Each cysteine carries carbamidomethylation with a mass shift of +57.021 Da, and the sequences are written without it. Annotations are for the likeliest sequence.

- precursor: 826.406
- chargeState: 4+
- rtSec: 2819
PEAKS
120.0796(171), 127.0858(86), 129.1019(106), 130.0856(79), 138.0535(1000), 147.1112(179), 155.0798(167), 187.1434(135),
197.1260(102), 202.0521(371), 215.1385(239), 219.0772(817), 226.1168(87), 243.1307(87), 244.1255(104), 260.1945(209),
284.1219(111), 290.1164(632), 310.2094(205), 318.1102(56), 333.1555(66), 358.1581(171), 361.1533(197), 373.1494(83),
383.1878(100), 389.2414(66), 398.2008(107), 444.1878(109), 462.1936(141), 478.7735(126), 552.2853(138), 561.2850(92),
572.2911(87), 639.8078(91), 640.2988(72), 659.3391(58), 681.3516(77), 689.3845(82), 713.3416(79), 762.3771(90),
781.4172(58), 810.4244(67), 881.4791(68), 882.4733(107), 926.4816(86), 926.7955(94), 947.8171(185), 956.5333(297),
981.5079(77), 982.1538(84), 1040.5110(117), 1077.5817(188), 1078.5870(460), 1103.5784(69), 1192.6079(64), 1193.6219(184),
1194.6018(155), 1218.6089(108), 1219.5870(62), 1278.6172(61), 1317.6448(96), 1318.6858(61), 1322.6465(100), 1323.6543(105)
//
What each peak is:
y1 147.1112
y2 260.1945
y3 389.2414
y5 561.2850
y6 689.3845
y9 956.5333
y9++ 478.7735
y10 1103.5784
y10++ 552.2853
y11 1218.6089
y12++ 659.3391
y19++ 1040.5110
y26+++ 947.8171
y27+++ 981.5079
b2 219.0772
b3 290.1164
b4 361.1533
b5 462.1936
y1-H2O 129.1019
y1-NH3 130.0856
y4-NH3++ 244.1255
y17-NH3++ 926.4816
b2-CH4SO 155.0798
b3-CH4SO 226.1168
b5-CH4SO 398.2008
b5-H2O 444.1878
internal PAD 284.1219
internal DEI 358.1581
F immonium 120.0796
Best match: AM(ox)AATPADVIEHPNAYAFVVDM(ox)PGIKGDEIK
Certainty: very likely, 90%
Molecular formula: C146H228N36O47S2; Calculated monoisotopic mass: 3301.5999 Da; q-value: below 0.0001; Protein's organism: Arabidopsis thaliana; Observed mass: 3301.595 Da; Residues the ladder does not order: A1-M2, P6-H12, P13-V19, P23-I25, G27-D28

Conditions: The sample derives from Arabidopsis thaliana. Sample details: strain: Col-0; material: seedling nuclei; time: 15-day-old seedlings; medium: MS medium with 1% sucrose; extract: nuclear protein extract. The protease here was trypsin. Recorded on Q Exactive Plus.